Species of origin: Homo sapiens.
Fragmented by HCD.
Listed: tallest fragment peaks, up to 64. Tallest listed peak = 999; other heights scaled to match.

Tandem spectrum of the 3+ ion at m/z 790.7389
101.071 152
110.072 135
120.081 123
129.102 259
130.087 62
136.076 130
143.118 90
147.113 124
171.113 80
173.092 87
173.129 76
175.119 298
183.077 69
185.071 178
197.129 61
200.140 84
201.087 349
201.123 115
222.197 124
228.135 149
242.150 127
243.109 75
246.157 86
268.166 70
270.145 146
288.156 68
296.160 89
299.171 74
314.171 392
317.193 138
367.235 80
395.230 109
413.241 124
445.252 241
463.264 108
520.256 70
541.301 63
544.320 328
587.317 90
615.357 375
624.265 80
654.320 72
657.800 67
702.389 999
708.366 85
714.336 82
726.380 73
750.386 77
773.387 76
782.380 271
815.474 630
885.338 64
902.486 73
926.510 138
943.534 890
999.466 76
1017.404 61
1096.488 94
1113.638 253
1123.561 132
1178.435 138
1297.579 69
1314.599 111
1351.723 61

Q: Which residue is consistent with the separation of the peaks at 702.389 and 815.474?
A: The gap equals 113.085 and corresponds to leucine or isoleucine (L/I), which has a residue mass of 113.084.

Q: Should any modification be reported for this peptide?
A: Modifications to report: none.

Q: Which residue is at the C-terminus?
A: Arginine, R.

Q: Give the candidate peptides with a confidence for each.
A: EAIVQNASSDNQGIQLSAVQAAR
Estimated confidence: 99%

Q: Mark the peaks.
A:
- y7, 702.389
- y9, 943.534
- y8, 815.474
- b3, 314.171
- y6, 615.357
- b2, 201.087
- y5, 544.320
- y1, 175.119
- y11, 1113.638
- y4, 445.252
- Q immonium, 101.071
- internal VQ, 228.135
- y9-NH3, 926.510
- y3, 317.193
- internal IQ, 242.150
- b4, 413.241
- internal LS, 201.123
- b13, 1314.599
- b4-H2O, 395.230
- y9-H2O 2+, 463.264
- internal GI-CO, 143.118
- b3-H2O, 296.160
- a2, 173.092
- y2, 246.157
- b7-H2O, 708.366
- internal VQ-CO, 200.140
- internal GI, 171.113
- internal LS-CO, 173.129
- internal QN, 243.109
- internal QGI, 299.171
- b7, 726.380
- b2-H2O, 183.077
- b5, 541.301

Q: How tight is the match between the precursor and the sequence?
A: The error is +0.6 ppm, given a calculated m/z of 790.7384.

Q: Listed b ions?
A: b2, b3, b4, b5, b7 and b13.